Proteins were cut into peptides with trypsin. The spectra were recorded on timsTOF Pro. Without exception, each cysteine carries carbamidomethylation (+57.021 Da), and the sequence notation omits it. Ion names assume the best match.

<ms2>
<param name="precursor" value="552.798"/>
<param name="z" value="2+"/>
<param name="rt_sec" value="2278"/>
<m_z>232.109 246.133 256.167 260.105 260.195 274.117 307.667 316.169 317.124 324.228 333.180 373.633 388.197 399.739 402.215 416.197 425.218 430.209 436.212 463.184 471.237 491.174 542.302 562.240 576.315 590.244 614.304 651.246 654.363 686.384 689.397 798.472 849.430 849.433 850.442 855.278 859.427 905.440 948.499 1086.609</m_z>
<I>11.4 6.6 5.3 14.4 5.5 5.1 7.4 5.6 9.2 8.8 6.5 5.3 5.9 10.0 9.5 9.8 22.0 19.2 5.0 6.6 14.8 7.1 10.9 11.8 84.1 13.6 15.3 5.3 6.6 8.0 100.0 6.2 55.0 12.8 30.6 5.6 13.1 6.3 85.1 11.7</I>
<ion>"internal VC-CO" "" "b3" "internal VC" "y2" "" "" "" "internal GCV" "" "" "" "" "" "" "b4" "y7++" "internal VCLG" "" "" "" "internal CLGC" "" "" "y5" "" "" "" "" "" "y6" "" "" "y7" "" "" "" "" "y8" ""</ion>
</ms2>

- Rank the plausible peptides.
  GVVCLGCVIK
Confidence: high, 99%